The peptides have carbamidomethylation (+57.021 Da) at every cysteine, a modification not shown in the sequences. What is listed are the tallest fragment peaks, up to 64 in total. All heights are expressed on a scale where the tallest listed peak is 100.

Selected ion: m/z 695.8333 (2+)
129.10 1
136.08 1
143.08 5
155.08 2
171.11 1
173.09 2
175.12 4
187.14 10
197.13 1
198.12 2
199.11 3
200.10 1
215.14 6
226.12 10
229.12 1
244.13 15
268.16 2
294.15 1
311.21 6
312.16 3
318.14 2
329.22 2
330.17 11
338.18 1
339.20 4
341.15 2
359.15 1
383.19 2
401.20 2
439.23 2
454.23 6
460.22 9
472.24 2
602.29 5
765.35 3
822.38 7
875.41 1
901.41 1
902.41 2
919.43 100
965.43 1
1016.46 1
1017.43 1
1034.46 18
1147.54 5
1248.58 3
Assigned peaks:
* 136.08 = immonium Y
* 143.08 = b2
* 155.08 = PG internal
* 173.09 = AT internal
* 175.12 = y1
* 187.14 = TL-CO internal
* 197.13 = TL-H2O internal
* 215.14 = TL internal
* 226.12 = b3-H2O
* 229.12 = LD internal
* 244.13 = b3
* 312.16 = TLD-H2O internal
* 318.14 = PGY internal
* 330.17 = TLD internal
* 338.18 = y2
* 339.20 = b4-H2O
* 383.19 = LDPG internal
* 401.20 = ATLD internal
* 439.23 = y3
* 454.23 = b5-H2O
* 460.22 = y7++
* 472.24 = b5
* 602.29 = y4
* 765.35 = y5
* 822.38 = y6
* 901.41 = y7-H2O
* 902.41 = y7-NH3
* 919.43 = y7
* 1017.43 = y8-NH3
* 1034.46 = y8
* 1147.54 = y9
* 1248.58 = y10
Sequences that fit:
1. AATLDPGYYTYR (prob. 0.99)
Mods: none | Molecular formula: C64H91N15O20 | Calculated monoisotopic mass: 1389.6565 Da | Precursor error: -3.2 ppm | Cleavages seen: 10 of 11 | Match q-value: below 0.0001 | Protein: Receptor for retinol uptake STRA6 (STRA6, Q9BX79) | Residues: 556-567 | Taxon: Homo sapiens

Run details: The analysed material came from Homo sapiens. Recorded for this sample: material: retinal pigment epithelium, organelle-enriched fraction; clinical group: no AMD (Minnesota Grading System stage 1). Protein cleavage by trypsin. Acquisition was done on Orbitrap Fusion Lumos.